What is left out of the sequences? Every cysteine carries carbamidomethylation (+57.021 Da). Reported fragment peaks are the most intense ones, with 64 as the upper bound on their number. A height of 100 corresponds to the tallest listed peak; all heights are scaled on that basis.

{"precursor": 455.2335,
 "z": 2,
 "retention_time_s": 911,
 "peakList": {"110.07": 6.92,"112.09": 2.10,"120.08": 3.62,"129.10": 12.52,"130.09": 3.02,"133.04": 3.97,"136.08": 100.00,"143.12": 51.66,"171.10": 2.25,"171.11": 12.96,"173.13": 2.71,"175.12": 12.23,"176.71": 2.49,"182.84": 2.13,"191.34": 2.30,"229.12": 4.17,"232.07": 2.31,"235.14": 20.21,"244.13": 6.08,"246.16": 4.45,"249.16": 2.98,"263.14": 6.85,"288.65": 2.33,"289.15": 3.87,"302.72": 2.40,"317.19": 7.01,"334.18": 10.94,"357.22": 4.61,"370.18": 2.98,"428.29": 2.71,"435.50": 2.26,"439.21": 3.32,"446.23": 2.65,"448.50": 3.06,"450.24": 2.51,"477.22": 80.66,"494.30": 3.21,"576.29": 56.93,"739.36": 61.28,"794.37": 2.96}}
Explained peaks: y1 +R (175.12); y2 +A (246.16); y3 +A (317.19); y4 +C (477.22); y5 +V (576.29); y5^2+ (288.65); y6 +Y (739.36); y6^2+ (370.18); b2 +GL (171.11); b3 +Y (334.18); a2 (143.12); precursor-H2O^2+ (446.23); internal-CA (232.07); internal-YV-CO (235.14); internal-YV (263.14); imm. R-NH3 (112.09); imm. C(cam) (133.04); imm. Y (136.08)
First choice: GLYVCAAR
Estimated confidence: almost certain, 99%
PTMs: only the fixed ones
Theoretical neutral mass: 908.4538 Da
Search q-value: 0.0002
Protein match: Obscurin-like protein 1 (OBSL1, O75147)
Location: 315-322
Species: Homo sapiens
Measured neutral mass: 908.452 Da
Order taken from the database: G1-L2

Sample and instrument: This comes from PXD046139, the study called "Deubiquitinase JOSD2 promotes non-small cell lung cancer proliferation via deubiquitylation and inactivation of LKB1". Source organism: Homo sapiens. Sample details: material: cell lysate affinity pull-down. Digestion protease: trypsin. The spectra come from Q Exactive Plus, and fragmentation was by HCD.